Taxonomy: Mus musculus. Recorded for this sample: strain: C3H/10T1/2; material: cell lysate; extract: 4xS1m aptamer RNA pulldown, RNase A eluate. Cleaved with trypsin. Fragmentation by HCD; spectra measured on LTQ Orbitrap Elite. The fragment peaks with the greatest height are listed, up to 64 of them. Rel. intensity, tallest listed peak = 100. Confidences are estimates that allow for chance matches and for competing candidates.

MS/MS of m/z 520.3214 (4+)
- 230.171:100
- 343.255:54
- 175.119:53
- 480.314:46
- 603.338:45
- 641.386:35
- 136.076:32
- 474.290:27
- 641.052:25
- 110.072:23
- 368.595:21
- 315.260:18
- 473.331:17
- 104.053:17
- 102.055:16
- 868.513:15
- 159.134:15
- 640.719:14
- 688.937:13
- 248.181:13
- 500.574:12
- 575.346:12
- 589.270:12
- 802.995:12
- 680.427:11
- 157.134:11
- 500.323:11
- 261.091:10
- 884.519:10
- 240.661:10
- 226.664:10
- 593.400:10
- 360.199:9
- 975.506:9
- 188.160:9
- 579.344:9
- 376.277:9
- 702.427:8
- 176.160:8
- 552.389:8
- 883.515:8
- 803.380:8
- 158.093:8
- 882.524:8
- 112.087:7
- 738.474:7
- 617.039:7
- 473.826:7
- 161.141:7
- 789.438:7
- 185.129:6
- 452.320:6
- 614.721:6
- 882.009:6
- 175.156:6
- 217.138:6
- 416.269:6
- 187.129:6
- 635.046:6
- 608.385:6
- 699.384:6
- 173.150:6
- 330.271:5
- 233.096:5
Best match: (tmt)-LMEVSADK(tmt)TK(tmt)IR
Certainty: 99%
Modifications: a TMT 6/10/11-plex tag on the N-terminus, a TMT 6/10/11-plex tag on K8 and a TMT 6/10/11-plex tag on K10
Elemental formula: C83[13C]12H167N20[15N]3O25S
Calculated mass: 2077.2538 Da
Mass error: +1.3 ppm
Matched intensity: 46%
Cleavages seen: 7 of 11
Taxon: Mus musculus
What each peak is: immonium E (102.055), immonium M (104.053), immonium R-NH3 (112.087), y1-NH3 (158.093), y1 (175.119), intact tag (230.171), a1 (315.260), b1 (343.255), y5+++ (368.595), y5++ (552.389), a3 (575.346), y11+++ (579.344), b3 (603.338), y8-NH3++ (680.427), y8++ (688.937), y9++ (738.474), b5 (789.438), y10++ (802.995), y11++ (868.513), b7 (975.506)